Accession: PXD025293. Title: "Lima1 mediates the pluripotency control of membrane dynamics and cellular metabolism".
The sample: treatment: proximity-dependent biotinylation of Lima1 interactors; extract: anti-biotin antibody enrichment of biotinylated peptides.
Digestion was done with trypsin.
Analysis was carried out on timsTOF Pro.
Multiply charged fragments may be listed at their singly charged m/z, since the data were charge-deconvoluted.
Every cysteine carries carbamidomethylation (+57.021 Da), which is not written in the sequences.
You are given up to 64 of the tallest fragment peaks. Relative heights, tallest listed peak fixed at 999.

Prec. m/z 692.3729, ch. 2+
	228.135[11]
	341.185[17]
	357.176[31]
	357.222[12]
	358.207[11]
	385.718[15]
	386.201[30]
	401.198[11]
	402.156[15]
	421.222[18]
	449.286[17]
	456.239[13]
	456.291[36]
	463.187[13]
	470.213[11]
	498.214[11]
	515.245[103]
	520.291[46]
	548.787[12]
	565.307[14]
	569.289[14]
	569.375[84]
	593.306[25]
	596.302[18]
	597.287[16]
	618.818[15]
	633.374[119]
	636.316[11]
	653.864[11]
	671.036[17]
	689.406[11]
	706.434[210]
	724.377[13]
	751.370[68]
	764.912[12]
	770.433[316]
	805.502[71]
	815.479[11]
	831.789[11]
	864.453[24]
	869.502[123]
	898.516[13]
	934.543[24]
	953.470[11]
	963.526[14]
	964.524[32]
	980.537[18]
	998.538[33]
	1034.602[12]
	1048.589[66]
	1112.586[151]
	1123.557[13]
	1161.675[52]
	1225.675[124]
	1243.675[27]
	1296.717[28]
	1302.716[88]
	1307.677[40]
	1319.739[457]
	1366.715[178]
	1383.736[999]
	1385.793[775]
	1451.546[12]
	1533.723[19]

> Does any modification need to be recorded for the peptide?
Yes. To report: oxidation on M11.

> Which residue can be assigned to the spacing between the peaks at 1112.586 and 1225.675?
Here the gap is 113.089, a match for leucine or isoleucine (L/I) with its residue mass of 113.084.

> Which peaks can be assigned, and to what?
- 357.176: internal-LNE
- 357.222: y_3-CH4SO
- 358.207: a_4
- 385.718: y_6^2+
- 386.201: b_4
- 421.222: y_3
- 449.286: internal-VHLV
- 456.291: y_4-CH4SO
- 498.214: b_5-NH3
- 515.245: b_5
- 520.291: y_4
- 569.375: y_5-CH4SO
- 596.302: b_6-H2O
- 597.287: b_6-NH3
- 633.374: y_5
- 706.434: y_6-CH4SO
- 751.370: b_7
- 770.433: y_6
- 805.502: y_7-CH4SO
- 864.453: b_8
- 869.502: y_7
- 934.543: y_8-CH4SO
- 963.526: b_9
- 980.537: y_8-H2O
- 998.538: y_8
- 1048.589: y_9-CH4SO
- 1112.586: y_9
- 1161.675: y_10-CH4SO
- 1225.675: y_10
- 1296.717: y_11
- 1383.736: precursor

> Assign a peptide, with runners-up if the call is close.
SALNEVHLVVM(+15.99)R, probability 0.99

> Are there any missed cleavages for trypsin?
No.